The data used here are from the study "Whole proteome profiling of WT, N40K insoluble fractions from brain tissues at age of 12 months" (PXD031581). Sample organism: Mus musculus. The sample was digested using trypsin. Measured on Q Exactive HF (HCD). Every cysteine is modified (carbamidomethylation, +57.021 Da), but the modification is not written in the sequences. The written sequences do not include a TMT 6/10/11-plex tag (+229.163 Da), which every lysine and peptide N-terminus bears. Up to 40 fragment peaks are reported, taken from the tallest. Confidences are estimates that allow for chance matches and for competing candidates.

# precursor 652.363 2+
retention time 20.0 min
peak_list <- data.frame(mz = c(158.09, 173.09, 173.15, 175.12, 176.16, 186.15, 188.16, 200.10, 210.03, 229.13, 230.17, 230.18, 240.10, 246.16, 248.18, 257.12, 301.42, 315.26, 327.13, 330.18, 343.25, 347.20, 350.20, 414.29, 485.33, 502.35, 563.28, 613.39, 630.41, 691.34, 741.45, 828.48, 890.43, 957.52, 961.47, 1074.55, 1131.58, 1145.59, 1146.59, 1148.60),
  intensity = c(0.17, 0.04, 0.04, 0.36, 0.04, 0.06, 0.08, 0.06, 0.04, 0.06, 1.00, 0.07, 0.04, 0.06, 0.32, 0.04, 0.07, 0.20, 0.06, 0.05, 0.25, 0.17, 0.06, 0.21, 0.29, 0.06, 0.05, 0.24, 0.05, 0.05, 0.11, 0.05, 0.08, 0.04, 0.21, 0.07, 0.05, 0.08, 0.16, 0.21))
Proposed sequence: IAAQQSETAR
ID confidence: 99%
Elemental formula: C51[13C]4H95N16[15N]O19 | Monoisotopic mass: 1302.7095 Da | Bond coverage: 9 of 9 | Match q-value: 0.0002 | Source protein: Centrosome-associated protein 350 (Cep350, E9Q309) | Position in protein: 1428-1437 | Protein's organism: Mus musculus | Residues whose order the peaks leave open: none
Interpreted peaks: 230.17 = intact tag, 175.12 = y1+, 485.33 = b3+, 343.25 = b1+, 613.39 = b4+, 414.29 = b2+, 961.47 = y9+, 315.26 = a1+, 158.09 = y1-NH3+, 347.20 = y3+, 741.45 = b5+, 890.43 = y8+, 246.16 = y2+, 229.13 = y2-NH3+, 200.10 = internal AQ, 330.18 = y3-NH3+, 563.28 = y5+, 828.48 = b6+, 691.34 = y6+, 257.12 = internal QQ, 957.52 = b7+, 173.09 = internal TA